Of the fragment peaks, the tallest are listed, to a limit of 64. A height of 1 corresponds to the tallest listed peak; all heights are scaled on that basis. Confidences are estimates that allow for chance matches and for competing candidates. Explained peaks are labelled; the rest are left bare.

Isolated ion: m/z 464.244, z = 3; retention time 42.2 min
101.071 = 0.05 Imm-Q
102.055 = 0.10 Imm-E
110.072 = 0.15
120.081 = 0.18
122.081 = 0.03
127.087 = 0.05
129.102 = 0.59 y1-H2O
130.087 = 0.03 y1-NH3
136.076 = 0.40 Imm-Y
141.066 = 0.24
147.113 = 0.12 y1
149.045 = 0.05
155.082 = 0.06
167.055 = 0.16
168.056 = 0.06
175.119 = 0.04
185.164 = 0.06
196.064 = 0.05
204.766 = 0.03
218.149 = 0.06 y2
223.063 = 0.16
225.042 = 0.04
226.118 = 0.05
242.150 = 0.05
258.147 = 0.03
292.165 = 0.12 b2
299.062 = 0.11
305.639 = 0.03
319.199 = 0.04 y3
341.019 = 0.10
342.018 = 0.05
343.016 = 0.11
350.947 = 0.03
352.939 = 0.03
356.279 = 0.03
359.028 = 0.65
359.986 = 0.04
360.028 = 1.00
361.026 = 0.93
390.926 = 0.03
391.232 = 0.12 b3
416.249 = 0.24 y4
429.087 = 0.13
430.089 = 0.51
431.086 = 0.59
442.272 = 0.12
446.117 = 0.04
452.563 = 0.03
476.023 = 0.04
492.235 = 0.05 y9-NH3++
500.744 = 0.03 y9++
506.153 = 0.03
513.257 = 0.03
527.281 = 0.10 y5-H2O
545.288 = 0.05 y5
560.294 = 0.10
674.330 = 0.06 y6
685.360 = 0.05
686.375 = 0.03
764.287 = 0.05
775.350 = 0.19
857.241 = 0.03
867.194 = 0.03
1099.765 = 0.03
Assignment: YKVPQTEEPTAK
Estimated probability: 99%
Calculated monoisotopic mass: 1389.7140 Da
Intensity explained: 24%
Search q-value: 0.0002
Protein's organism: Mus musculus
Measured neutral mass: 1389.710 Da
Residues the ladder does not order: Y1-K2, P4-T6

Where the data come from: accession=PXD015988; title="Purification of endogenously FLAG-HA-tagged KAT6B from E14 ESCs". Organism: Mus musculus. Sample details: strain: E14 embryonic stem cells; material: nuclear extract; genotype: endogenous N-terminal FLAG-HA-tagged Kat6b; treatment: FLAG affinity purification, bait KAT6B; extract: anti-FLAG pull-down eluate, in-gel trypsin digest. Digestion of the proteins employed trypsin. Precursors were fragmented using HCD; instrument: Orbitrap Fusion Lumos.